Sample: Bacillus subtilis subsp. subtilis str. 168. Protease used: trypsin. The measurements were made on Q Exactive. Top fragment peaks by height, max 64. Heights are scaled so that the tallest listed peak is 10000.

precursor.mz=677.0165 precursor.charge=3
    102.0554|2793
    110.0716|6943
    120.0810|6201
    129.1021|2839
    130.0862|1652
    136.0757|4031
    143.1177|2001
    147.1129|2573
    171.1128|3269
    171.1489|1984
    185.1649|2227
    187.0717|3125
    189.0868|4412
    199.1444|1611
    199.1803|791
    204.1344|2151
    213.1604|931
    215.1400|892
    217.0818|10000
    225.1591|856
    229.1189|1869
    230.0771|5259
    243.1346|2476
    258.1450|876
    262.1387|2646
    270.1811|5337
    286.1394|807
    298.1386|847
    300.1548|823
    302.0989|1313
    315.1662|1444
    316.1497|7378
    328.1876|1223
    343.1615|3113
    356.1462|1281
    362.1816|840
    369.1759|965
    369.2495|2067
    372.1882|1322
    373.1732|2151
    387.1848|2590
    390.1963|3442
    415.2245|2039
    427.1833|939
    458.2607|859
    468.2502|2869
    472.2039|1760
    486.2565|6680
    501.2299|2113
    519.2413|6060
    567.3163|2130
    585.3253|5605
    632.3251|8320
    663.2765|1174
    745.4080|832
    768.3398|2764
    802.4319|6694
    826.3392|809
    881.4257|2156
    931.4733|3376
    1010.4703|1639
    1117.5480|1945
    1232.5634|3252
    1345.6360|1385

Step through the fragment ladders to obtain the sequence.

The precursor sits at m/z 677.0165 with charge 3+, so the neutral mass is 2028.028 Da.

y series, C-terminal residue first, counted from water plus a proton (19.018):
y1 147.1129: +128.0951 = K
y2 262.1387: +115.0258 = D
y3 390.1963: +128.0576 = Q
y4 519.2413: +129.0450 = E
y5 632.3251: +113.0838 = L/I
y6 745.4080: +113.0829 = L/I
y7 802.4319: +57.0239 = G
y8 931.4733: +129.0414 = E
y ion 1117.5480: +186.0747 = a gap that may be W, or A + D, or E + G (this step gives no order)
y ion 1232.5634: +115.0154 = D
y ion 1345.6360: +113.0726 = L/I
MH+ exceeds the last y ion by 683.40, corresponding to a gap (residues unknown)

b ions in order from the N-terminus, measured from a proton (1.007):
b2 217.0818: +216.0745 = a gap that may be C + L/I, or D + T, or E + S (this step gives no order)
b3 316.1497: +99.0679 = V
b5 486.2565: +170.1068 = a gap that may be A + V, or G + L/I (this step gives no order)
b6 585.3253: +99.0688 = V

Given the precursor mass, the b ion at 585.3253 and the y ion at 1345.6360 break bonds that are 99.08 apart: V

Partial sequence: [216.0745 Da]V[170.1068 Da]VVLD[186.0747 Da]EGLLEQDK. Each L may be isoleucine.

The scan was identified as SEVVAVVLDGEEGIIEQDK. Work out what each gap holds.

216.0745 Da is SE, whose residues add up to 216.075.
170.1068 Da is VA, whose residues add up to 170.106.
186.0747 Da is GE, whose residues add up to 186.064.
The whole peptide comes to 2028.026 Da, against 2028.028 measured.

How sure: 99%
Interpreted peaks: 147.1129 = y1, 262.1387 = y2, 390.1963 = y3, 519.2413 = y4, 632.3251 = y5, 745.4080 = y6, 802.4319 = y7, 931.4733 = y8, 1117.5480 = y10, 1232.5634 = y11, 1345.6360 = y12, 217.0818 = b2, 316.1497 = b3, 486.2565 = b5, 585.3253 = b6, 129.1021 = y1-18, 130.0862 = y1-17, 372.1882 = y3-18, 373.1732 = y3-17, 501.2299 = y4-18, 298.1386 = b3-18, 468.2502 = b5-18, 567.3163 = b6-18, 189.0868 = a2, 458.2607 = a5, 143.1177 = VA-28 internal, 171.1128 = VA internal, 171.1489 = VV-28 internal, 185.1649 = VL-28 internal, 187.0717 = GE internal, 199.1444 = VV internal, 213.1604 = VL internal, 215.1400 = IE-28 internal, 229.1189 = EV internal, 243.1346 = IE internal, 270.1811 = VVA internal, 286.1394 = LDG internal, 300.1548 = EGI internal, 302.0989 = DGE internal, 328.1876 = EVV internal, 369.2495 = VVAV internal, 102.0554 = immonium E